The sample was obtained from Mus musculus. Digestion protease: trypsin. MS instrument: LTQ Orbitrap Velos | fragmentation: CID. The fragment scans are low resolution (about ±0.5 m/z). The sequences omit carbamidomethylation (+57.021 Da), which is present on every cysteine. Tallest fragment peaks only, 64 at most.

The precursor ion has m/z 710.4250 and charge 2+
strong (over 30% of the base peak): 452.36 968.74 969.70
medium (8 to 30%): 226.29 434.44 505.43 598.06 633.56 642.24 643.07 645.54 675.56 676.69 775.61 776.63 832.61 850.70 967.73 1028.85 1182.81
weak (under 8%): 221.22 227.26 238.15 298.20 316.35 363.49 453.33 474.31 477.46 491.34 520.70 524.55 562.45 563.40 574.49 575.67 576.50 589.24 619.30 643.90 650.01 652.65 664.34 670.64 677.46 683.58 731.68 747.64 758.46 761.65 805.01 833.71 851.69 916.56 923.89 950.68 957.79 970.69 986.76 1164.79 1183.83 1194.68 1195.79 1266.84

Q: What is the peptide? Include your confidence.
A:
1) AR[Label:13C(6)15N(4)]PVAAQAGK[Label:13C(6)15N(2)]PEAK[Label:13C(6)15N(2)] (high, 99%)

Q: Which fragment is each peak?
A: b10 (968.74) | b10 M+1 (969.70) | y4 (452.36) | y12 (1182.81) | b12++ (598.06) | b9 (832.61) | b8 (775.61) | y6 (645.54) | b4 (434.44) | b13++ (633.56) | b5 (505.43) | y2 (226.29) | y12 M+1 (1183.83) | b10-H2O (950.68) | b2 (238.15) | b6 (576.50) | b12 (1194.68) | b9 M+1 (833.71) | y10 (986.76) | b2-NH3 (221.22) | y12-H2O (1164.79) | y4 M+1 (453.33) | a5 (477.46) | b8-NH3 (758.46)

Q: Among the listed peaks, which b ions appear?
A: b2, b4, b5, b6, b8, b9, b10, b12 and b13.